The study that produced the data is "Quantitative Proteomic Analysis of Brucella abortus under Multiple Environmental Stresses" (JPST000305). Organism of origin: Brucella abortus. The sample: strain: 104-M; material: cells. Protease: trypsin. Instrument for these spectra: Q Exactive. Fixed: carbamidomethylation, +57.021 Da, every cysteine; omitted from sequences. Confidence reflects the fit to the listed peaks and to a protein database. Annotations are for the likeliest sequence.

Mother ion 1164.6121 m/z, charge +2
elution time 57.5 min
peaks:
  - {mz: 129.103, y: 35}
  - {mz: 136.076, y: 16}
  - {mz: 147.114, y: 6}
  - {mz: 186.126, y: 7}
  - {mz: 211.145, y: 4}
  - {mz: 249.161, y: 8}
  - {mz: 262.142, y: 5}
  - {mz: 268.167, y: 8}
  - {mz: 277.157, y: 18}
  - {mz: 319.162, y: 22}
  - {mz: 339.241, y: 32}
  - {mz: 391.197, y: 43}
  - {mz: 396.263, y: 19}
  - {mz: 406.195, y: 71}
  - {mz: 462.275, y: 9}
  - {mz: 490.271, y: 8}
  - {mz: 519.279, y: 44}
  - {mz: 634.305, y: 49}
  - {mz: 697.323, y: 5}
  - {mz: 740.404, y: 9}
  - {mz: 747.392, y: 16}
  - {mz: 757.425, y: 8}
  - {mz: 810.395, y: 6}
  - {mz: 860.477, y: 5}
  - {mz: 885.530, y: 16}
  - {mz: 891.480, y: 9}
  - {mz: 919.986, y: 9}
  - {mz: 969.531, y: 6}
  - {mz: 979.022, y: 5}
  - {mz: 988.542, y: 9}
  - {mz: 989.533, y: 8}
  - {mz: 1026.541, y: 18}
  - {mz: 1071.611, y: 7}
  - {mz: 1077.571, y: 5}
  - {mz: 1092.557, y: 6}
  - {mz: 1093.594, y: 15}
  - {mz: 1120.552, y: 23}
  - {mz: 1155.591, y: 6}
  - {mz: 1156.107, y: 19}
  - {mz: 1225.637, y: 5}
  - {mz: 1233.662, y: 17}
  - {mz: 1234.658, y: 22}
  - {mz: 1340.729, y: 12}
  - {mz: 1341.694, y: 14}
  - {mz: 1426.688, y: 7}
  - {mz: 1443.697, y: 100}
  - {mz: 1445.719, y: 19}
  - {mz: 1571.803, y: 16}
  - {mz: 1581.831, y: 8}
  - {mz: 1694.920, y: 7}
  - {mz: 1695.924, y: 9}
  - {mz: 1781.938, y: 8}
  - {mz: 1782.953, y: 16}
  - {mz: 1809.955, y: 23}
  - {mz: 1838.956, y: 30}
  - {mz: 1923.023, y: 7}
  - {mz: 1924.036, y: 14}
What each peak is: 147.11: y1 +K; 262.14: y2 +D; 319.16: y3 +G; 406.20: y4 +S; 519.28: y5 +I; 634.31: y6 +D; 747.39: y7 +I; 860.48: y8 +L; 988.54: y9 +Q; 1443.70: y13; 1571.80: y14 +K; 1781.94: y16 +PL; 891.48: y16^2+; 1838.96: y17 +G; 919.99: y17^2+; 969.53: y18^2+ +V; 1026.54: y19^2+ +N; 277.16: b2 +YL; 391.20: b3 +N; 490.27: b4 +V; 757.43: b7 +GPL; 885.53: b8 +K; 1581.83: b14; 1694.92: b15 +I; 1809.96: b16 +D; 1923.02: b17 +I; 129.10: y1-18; 1426.69: y13-17; 740.40: b7-17; 1093.59: b10-18; 249.16: a2; 462.28: a4; 1155.59: precursor-18^2+; 1156.11: precursor-17^2+; 211.15: int(PL); 268.17: int(GPL); 339.24: int(PLK); 396.26: int(GPLK); 697.32: int(PENDQL); 136.08: imm(Y); 1695.92: b15 13C; 1782.95: y16 13C; 1924.04: b17 13C
Best hit: YLNVGPLKPENDQLIDISGDK 99%
Mods: none; Monoisotopic mass: 2327.2009 Da; Explained intensity: 84%; Backbone bonds with an ion: 15 of 20; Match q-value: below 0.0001; Measured neutral mass: 2327.210 Da; Stretches of unproven order: Y1-L2, P6-L7, P9-D12